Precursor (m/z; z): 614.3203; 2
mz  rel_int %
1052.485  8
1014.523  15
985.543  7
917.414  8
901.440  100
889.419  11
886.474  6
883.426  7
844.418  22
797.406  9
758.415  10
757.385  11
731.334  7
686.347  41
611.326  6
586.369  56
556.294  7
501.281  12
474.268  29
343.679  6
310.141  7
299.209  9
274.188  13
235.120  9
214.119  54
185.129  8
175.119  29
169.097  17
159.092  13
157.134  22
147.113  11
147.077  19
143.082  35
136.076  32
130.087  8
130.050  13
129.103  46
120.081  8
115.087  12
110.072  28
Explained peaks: 175.119: y1 +R | 274.188: y2 +V | 474.268: y4 +AE | 686.347: y6 +PD | 343.679: y6++ | 757.385: y7 +A | 844.418: y8 +S | 901.440: y9 +G | 1014.523: y10 +I | 143.082: b2 +AA | 214.119: b3 +A | 883.426: y9-H2O | 115.087: a2 | 157.134: internal AI-CO | 169.097: internal AP | 185.129: internal AI
Top hit: AAAIGSAPDAEVR (0.99)
Elemental formula: C51H86N16O19; Error: +0.4 ppm; Intensity explained: 55%; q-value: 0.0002; Observed mass: 1226.626 Da

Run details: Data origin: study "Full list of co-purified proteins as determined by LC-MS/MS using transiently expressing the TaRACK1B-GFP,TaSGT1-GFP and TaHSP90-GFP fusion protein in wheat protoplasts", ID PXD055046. Taxon: Triticum aestivum. Experimental condition: material: protoplasts; genotype: transient expression of TaSGT1-GFP; treatment: bait TaSGT1-GFP; time: 16 h after transfection; extract: immunoprecipitation eluate. Digestion protease: trypsin. MS2 fragmentation method: HCD.